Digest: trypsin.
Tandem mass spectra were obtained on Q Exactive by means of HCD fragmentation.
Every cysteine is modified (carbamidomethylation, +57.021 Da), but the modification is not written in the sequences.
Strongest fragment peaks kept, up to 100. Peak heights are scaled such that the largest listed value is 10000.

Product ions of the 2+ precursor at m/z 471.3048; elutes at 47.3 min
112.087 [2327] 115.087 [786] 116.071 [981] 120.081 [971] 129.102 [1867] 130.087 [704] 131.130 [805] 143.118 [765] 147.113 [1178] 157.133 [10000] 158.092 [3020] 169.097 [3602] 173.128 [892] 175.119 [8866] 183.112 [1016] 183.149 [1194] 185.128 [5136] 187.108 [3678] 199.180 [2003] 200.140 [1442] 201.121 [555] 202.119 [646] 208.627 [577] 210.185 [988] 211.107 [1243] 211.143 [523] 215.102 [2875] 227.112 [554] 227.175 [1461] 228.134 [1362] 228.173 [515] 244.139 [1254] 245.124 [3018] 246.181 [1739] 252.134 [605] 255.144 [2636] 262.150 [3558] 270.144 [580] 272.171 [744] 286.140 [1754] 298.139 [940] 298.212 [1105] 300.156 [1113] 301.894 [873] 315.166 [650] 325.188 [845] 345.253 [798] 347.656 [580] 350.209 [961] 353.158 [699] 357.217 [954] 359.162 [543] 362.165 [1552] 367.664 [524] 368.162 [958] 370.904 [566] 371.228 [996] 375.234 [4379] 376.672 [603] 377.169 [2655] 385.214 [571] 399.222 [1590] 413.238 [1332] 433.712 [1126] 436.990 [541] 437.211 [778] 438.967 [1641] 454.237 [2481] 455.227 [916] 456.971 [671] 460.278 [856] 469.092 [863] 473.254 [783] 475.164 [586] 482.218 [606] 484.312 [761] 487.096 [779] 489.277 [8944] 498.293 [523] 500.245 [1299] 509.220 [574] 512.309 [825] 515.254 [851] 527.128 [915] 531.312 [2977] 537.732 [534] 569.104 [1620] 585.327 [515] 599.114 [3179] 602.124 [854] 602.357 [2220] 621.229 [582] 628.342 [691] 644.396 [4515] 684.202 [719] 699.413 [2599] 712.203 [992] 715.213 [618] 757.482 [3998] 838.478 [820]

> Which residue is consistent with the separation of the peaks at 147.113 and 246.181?
Gap of 99.068 observed, consistent with residue mass 99.068 for valine (V).

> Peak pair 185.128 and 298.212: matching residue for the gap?
A gap of 113.084 fits leucine or isoleucine (L/I), residue mass 113.084.

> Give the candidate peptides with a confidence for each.
ALLLADVVK
Confidence: secure, 99%

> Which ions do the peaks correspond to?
{"147.113": "y1", "246.181": "y2", "345.253": "y3", "460.278": "y4", "531.312": "y5", "644.396": "y6", "757.482": "y7", "185.128": "b2", "298.212": "b3", "129.102": "y1-H2O", "130.087": "y1-NH3", "157.133": "a2", "286.140": "int. ADV", "300.156": "int. LAD", "399.222": "int. LADV", "413.238": "int. LLAD"}

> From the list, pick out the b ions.
b2 and b3.